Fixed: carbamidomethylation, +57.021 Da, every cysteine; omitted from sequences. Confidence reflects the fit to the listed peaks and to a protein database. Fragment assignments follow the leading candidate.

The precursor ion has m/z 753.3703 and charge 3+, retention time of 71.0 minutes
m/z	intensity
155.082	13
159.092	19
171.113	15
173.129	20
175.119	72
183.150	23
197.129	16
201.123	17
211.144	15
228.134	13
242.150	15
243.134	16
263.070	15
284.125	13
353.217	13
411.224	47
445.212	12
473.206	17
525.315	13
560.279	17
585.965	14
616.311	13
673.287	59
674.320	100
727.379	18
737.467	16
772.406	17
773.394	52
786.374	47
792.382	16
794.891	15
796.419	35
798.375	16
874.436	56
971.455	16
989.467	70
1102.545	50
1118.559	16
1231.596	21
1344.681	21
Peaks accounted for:
- 175.12: y1+ +R
- 560.28: y5+
- 674.32: y6+ +N
- 773.39: y7+ +V
- 874.44: y8+ +T
- 989.47: y9+ +D
- 1102.55: y10+ +L
- 1231.60: y11+ +E
- 616.31: y11++
- 1344.68: y12+ +L
- 263.07: b2+ +M(+15.99)D
- 473.21: b4+ +PL
- 673.29: b6+ +EA
- 786.37: b7+ +I
- 971.46: y9-H2O+
- 445.21: a4+
- 173.13: internal-TV-CO
- 183.15: internal-PL-CO
- 201.12: internal-TV
- 211.14: internal-PL
- 242.15: internal-IQ
- 243.13: internal-LE
- 411.22: internal-PLEA
Matches:
1. M(+15.99)DPLEAIQLELDTVNAQADR (prob. 99%)
Mods: oxidation on M1
Precursor mass error: -0.2 ppm
Explained intensity: 74%
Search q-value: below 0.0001
Protein: Testis-specific Y-encoded-like protein 1 (TSPYL1, Q9H0U9)
Location: 229-248
Protein's organism: Homo sapiens
Precursor neutral mass: 2257.089 Da

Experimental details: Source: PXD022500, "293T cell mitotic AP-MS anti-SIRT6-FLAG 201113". The sample was obtained from Homo sapiens. Sample details: strain: HEK293T; material: cells; treatment: paclitaxel (mitotic arrest); time: mitosis; medium: DMEM with 10% fetal bovine serum; extract: anti-FLAG immunoprecipitation, in-gel digest. Proteolysis: trypsin. For these measurements the instrument was Q Exactive HF and fragmentation was done by HCD.